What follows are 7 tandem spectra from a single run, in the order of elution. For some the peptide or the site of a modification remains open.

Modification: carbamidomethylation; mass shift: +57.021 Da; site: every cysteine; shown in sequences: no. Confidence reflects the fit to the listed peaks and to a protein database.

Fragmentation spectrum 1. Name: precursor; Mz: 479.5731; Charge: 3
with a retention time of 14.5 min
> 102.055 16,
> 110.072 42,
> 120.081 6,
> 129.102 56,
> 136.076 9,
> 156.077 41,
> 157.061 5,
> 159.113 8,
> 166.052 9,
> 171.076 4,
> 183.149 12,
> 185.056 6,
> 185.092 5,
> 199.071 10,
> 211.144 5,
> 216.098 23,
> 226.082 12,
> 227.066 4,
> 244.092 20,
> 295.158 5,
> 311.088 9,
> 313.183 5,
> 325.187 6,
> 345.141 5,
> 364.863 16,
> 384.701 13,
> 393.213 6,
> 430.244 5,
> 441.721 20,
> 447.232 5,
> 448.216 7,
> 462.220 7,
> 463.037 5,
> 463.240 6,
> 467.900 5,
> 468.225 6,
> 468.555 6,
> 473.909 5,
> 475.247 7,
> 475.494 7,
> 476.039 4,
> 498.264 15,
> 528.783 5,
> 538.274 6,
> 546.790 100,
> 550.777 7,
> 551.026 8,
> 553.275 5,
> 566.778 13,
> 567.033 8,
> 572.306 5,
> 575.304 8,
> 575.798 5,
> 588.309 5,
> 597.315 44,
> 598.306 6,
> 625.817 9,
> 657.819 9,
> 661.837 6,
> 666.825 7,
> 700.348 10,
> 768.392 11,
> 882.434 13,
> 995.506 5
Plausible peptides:
#1 NETPINPRKCAH: 99%
Chemical formula: C59H97N21O19S | Calculated mass: 1435.6990 Da | Termini: one end was not made by the enzyme | Stretches of unproven order: P7-A11
Explained peaks: 546.79 y(9)++, 597.32 y(10)++, 110.07 imm H, 156.08 y(1), 216.10 a(2), 244.09 b(2), 441.72 y(7)++, 102.06 imm E, 364.86 y(9)+++, 498.26 y(8)++, 384.70 y(6)++, 882.43 y(7), 226.08 b(2)-H2O, 183.15 PI-CO internal, 768.39 y(6), 538.27 y(9)-NH3++, 325.19 PIN internal, 661.84 y(11)++, 211.14 PI internal, 588.31 y(10)-H2O++, 345.14 b(3), 227.07 b(2)-NH3

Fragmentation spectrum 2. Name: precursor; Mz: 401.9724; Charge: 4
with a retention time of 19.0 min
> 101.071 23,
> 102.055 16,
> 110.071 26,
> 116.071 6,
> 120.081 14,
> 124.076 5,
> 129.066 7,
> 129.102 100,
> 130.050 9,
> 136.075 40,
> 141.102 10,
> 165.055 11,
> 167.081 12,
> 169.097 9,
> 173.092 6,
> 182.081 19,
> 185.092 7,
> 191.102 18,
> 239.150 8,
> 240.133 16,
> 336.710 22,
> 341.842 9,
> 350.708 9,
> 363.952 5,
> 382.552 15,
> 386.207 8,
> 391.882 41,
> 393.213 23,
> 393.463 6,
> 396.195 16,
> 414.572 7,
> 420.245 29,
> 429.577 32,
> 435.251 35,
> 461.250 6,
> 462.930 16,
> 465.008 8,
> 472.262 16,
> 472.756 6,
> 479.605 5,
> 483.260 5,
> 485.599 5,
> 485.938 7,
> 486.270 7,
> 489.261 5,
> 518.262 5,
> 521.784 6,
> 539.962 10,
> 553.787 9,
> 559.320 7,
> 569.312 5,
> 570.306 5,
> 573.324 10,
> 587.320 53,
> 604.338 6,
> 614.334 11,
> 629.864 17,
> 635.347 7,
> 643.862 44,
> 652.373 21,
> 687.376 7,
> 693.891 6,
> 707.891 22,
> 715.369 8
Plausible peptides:
#1 NKRSTITSREIQTA: 90%
Chemical formula: C65H117N23O24 | Calculated mass: 1603.8642 Da | Termini: one end was not made by the enzyme | Stretches of unproven order: N1-T5, T7-E10, T13-A14
Explained peaks: 587.32 b(5), 643.86 b(11)++, 391.88 b(10)+++, 429.58 b(11)+++, 101.07 imm Q, 707.89 b(12)++, 191.10 y(2), 102.06 imm E, 472.26 b(12)+++, 350.71 b(6)++, 635.35 b(11)-NH3++, 486.27 SREI internal, 173.09 y(2)-H2O, 569.31 b(5)-H2O

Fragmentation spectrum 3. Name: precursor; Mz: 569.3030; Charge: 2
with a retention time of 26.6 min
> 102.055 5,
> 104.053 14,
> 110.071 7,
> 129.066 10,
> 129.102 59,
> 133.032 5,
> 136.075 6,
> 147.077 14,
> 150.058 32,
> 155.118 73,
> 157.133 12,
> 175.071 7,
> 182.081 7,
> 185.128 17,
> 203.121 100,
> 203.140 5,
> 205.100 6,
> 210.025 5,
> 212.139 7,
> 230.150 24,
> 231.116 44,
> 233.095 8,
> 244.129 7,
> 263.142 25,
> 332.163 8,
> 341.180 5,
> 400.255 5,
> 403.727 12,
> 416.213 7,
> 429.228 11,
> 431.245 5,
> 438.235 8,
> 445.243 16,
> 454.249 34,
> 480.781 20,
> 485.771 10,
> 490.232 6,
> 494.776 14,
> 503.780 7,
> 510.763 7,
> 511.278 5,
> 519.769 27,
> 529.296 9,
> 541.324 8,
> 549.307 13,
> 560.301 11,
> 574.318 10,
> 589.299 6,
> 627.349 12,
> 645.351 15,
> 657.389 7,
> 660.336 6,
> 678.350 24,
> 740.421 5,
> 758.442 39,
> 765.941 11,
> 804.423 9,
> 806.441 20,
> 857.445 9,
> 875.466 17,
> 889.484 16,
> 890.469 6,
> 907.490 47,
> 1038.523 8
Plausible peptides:
#1 VMTKESKALM: 99%
Chemical formula: C48H88N12O15S2 | Calculated mass: 1136.5934 Da | Termini: one end was not made by the enzyme | Stretches of unproven order: S6-K7
Explained peaks: 203.12 a(2), 907.49 y(8), 231.12 b(2), 454.25 y(8)++, 150.06 y(1), 519.77 y(9)++, 263.14 y(2), 230.15 TK internal, 678.35 y(6), 806.44 y(7), 875.47 b(8), 185.13 AL internal, 445.24 y(4)-NH3, 889.48 y(8)-H2O, 494.78 b(9)++, 104.05 imm M, 549.31 y(5), 157.13 AL-CO internal, 403.73 y(7)++, 429.23 b(8)-H2O++, 560.30 precursor-H2O++, 485.77 b(9)-H2O++, 804.42 b(7), 857.45 b(8)-H2O, 438.24 b(8)++, 233.10 MT internal, 332.16 b(3), 1038.52 y(9), 212.14 TK-H2O internal, 416.21 ESKA internal, 510.76 y(9)-H2O++, 890.47 y(8)-NH3, 589.30 b(5), 660.34 y(6)-H2O, 205.10 MT-CO internal, 490.23 MTKE internal, 102.06 imm E, 400.26 SKAL internal

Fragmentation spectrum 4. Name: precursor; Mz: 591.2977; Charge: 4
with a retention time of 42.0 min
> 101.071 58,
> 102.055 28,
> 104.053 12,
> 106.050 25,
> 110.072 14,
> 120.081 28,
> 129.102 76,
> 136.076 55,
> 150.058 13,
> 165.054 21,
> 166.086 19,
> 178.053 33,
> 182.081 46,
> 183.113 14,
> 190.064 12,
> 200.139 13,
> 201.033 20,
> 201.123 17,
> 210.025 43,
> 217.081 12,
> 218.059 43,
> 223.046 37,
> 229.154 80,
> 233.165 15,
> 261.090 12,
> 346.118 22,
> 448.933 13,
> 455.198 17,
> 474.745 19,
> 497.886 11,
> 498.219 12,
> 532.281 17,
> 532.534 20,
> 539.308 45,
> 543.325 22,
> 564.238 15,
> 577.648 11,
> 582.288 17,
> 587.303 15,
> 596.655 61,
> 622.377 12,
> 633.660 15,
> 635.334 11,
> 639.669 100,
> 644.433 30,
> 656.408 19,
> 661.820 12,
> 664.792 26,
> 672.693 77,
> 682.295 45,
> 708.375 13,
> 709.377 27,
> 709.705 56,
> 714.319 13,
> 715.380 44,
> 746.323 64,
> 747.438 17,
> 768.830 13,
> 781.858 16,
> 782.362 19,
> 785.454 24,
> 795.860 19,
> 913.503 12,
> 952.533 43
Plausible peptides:
#1 GCQVEGDAAETPPRPRTPGRPL via the M+1 peak: 90%
Chemical formula: C98H161N33O33S | Calculated mass: 2360.1655 Da | Stretches of unproven order: G1-C2, A8-E10, P12-R20, P21-L22
Explained peaks: 639.67 y(18)+++, 229.15 y(2), 672.69 y(19)+++, 596.66 y(17)+++, 101.07 imm Q, 539.31 y(15)+++, 715.38 y(20)+++, 218.06 b(2), 102.06 imm E, 346.12 b(3), 448.93 y(12)+++, 622.38 y(11)++, 190.06 a(2), 577.65 y(16)+++

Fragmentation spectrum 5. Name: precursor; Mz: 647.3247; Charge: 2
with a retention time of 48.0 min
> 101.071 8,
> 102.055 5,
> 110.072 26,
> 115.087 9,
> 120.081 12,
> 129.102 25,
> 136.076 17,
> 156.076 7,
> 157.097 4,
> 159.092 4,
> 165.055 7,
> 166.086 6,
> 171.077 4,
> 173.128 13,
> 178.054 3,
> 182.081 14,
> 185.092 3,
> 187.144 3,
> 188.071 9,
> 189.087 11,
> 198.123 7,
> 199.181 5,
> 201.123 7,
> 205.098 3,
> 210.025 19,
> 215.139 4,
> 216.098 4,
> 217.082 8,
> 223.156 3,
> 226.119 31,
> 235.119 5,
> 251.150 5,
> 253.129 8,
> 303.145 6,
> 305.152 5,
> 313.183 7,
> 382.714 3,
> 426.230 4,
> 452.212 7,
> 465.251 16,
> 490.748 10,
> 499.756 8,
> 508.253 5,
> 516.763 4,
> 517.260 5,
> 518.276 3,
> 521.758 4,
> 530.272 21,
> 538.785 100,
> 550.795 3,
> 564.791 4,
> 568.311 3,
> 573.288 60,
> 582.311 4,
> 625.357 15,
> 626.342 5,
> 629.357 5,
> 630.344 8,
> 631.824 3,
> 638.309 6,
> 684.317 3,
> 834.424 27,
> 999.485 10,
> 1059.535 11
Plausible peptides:
#1 SEPQPERRFF via the M+1 peak: 99%
Chemical formula: C58H85N17O17 | Calculated mass: 1291.6309 Da | Stretches of unproven order: S1-E2, P3-Q4, P5-E6
Explained peaks: 538.79 y(8)++, 834.42 y(6)-NH3, 530.27 y(8)-NH3++, 625.36 y(4), 120.08 imm F, 189.09 a(2), 1059.54 y(8)-NH3, 490.75 b(8)++, 101.07 imm Q, 217.08 b(2), 452.21 EPQP internal, 638.31 precursor-NH3++, 166.09 y(1), 102.06 imm E, 426.23 y(6)++

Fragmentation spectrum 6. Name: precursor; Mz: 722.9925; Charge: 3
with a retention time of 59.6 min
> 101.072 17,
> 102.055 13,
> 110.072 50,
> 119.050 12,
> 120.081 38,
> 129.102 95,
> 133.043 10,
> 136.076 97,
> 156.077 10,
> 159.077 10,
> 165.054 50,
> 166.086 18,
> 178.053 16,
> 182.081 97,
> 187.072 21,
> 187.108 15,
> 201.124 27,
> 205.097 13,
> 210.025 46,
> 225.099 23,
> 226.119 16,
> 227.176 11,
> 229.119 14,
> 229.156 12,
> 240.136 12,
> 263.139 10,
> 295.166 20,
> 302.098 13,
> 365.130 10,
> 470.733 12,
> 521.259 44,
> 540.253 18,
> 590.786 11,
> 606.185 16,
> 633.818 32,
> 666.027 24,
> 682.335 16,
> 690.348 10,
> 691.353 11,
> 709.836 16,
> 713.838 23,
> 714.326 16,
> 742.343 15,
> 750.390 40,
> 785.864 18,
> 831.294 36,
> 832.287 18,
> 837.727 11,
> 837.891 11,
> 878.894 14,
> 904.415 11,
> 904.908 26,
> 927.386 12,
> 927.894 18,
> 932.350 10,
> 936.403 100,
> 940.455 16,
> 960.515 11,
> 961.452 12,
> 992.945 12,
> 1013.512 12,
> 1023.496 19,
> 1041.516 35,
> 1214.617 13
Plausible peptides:
#1 HSLM(+15.99)DRALTPQCGSGEDLY via the M+1 peak: 99%
Chemical formula: C89H140N26O33S2 | Calculated mass: 2164.9518 Da | Stretches of unproven order: H1-S2, L3-L8, P10-Q11, G15-E16
Explained peaks: 936.40 b(17)++, 136.08 imm Y, 182.08 y(1), 110.07 imm H, 521.26 b(9)++, 1041.52 b(9), 633.82 b(11)++, 201.12 SL internal, 225.10 b(2), 713.84 b(12)++, 187.07 GE internal, 295.17 y(2), 1023.50 b(9)-H2O, 785.86 b(14)++, 927.89 b(17)-NH3++, 101.07 imm Q, 226.12 PQ internal, 940.46 b(8), 742.34 b(13)++, 878.89 b(16)++, 229.12 DL internal, 302.10 GED internal, 102.06 imm E, 927.39 b(17)-H2O++, 992.95 b(18)++, 470.73 b(8)++, 133.04 imm C(cam), 159.08 GE-CO internal

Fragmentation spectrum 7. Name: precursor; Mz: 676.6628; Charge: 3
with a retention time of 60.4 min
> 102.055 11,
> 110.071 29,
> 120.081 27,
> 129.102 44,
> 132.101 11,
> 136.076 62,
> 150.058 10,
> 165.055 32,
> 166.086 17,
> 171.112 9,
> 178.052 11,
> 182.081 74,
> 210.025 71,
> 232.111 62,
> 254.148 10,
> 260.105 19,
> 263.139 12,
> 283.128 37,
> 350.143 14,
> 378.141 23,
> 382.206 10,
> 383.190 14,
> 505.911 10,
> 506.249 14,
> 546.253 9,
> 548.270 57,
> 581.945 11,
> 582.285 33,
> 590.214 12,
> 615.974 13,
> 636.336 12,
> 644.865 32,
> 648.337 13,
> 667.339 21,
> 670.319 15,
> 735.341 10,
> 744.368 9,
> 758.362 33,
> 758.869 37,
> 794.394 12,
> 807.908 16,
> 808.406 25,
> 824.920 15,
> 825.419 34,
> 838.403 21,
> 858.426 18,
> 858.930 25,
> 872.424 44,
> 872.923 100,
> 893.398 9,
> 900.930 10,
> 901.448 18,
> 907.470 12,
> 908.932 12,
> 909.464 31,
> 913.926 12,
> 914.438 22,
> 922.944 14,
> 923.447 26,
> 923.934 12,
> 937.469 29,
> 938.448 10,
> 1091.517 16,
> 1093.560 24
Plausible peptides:
#1 EDRPPGSVVPTSAAEASRAM: 40%
Explained peaks: 937.47 b(9), 838.40 b(8), 1091.52 y(11), 102.06 a(1), 735.34 y(7), 150.06 y(1), 893.40 y(9), 546.25 y(11)++

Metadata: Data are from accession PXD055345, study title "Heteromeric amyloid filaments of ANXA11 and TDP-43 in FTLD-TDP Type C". The sample was sourced from Homo sapiens. Experimental condition: material: prefrontal cortex, sarkosyl-insoluble filament extract; clinical group: FTLD-TDP type C; extract: sarkosyl-insoluble, chymotrypsin digest; fraction: 2. The digestion used chymotrypsin. Fragmentation: HCD; instrument: Q Exactive Plus.